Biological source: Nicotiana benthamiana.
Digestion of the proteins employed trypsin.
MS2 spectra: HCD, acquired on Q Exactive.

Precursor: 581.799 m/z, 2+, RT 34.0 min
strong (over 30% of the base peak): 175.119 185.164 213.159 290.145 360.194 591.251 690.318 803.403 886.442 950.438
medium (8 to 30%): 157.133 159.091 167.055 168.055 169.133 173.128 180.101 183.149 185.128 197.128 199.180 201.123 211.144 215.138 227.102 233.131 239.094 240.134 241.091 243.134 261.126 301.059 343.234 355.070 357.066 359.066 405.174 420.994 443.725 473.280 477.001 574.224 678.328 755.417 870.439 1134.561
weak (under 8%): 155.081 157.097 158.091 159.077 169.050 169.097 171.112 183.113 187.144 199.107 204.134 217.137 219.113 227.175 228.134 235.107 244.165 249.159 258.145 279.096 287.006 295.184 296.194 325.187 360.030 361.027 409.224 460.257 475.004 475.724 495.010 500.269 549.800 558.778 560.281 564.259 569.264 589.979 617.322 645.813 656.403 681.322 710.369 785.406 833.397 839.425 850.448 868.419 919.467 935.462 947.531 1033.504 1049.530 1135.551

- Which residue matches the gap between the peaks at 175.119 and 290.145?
  Observed difference: 115.026. Matching residue: aspartate (D). Residue mass: 115.027.

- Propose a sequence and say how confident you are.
  VLM(ox)LVWDDR
Confidence: very high

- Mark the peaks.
  803.403: y6 | 591.251: y4 | 690.318: y5 | 886.442: y7-CH4SO | 185.164: a2 | 360.194: b3 | 290.145: y2 | 175.119: y1 | 950.438: y7 | 213.159: b2 | 159.091: immonium W | 261.126: internal-LM(ox) | 233.131: internal-LM(ox)-CO | 405.174: y3 | 473.280: b4 | 443.725: y7-CH4SO^2 | 574.224: y4-NH3 | 549.800: precursor-CH4SO^2 | 296.194: b3-CH4SO | 475.724: y7^2 | 158.091: y1-NH3